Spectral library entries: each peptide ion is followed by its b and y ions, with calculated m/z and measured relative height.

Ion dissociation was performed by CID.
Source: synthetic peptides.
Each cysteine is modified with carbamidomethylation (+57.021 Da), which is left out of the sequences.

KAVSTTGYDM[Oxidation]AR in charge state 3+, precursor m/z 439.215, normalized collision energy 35
175.119 39 y1
193.624 39 b4^2
246.156 118 y2
254.613 137 y4^2
294.671 78 b6^2
299.208 98 b3
323.182 78 b7^2
336.145 450 y5^2
364.655 862 y6^2
386.240 78 b4
393.191 176 y3
404.714 372 b8^2
415.179 235 y7^2
462.227 118 b9^2
487.287 118 b5
508.218 999 y4
509.219 294 y9^2
535.745 157 b10^2
558.753 20 y10^2
571.263 78 b11^2
588.335 450 b6
645.357 431 b7
671.282 313 y5
728.303 294 y6
808.420 59 b8

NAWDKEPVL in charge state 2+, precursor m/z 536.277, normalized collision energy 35
186.087 170 b2
231.170 30 y2
328.223 220 y3
372.167 410 b3
421.196 509 b7^2
443.737 150 y7^2
457.266 599 y4
470.730 999 b8^2
479.256 150 y8^2
487.194 70 b4
585.361 80 y5
615.289 40 b5
700.388 659 y6
744.331 290 b6
841.384 50 b7
886.467 799 y7
940.452 440 b8

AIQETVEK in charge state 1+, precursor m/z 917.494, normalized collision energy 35
276.155 91 y2
313.187 182 b3
375.224 340 y3
442.230 340 b4
476.271 999 y4
543.277 522 b5
605.314 409 y5
642.346 318 b6
733.373 500 y6
771.388 295 b7
846.457 91 y7

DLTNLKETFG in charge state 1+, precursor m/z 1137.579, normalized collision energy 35
444.209 50 b4
557.293 420 b5
581.293 170 y5
685.388 80 b6
694.377 80 y6
808.420 60 y7
814.430 689 b7
909.468 80 y8
915.478 609 b8
1022.552 210 y9
1062.547 999 b9

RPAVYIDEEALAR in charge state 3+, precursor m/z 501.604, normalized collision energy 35
175.119 110 y1
215.642 20 y4^2
246.156 569 y2
254.161 20 b2
280.164 50 y5^2
294.169 50 b5^2
325.198 20 b3
344.685 120 y6^2
350.711 350 b6^2
359.240 779 y3
402.198 370 y7^2
408.224 370 b7^2
424.267 230 b4
430.277 989 y4
458.740 200 y8^2
472.745 619 b8^2
537.267 879 b9^2
540.272 130 y9^2
559.320 589 y5
572.785 879 b10^2
587.330 539 b5
589.806 30 y10^2
625.325 10 y11^2
629.327 999 b11^2
664.846 410 b12^2
688.362 280 y6
700.414 350 b6
803.389 400 y7
815.441 170 b7
916.473 30 y8
944.484 70 b8
1144.563 40 b10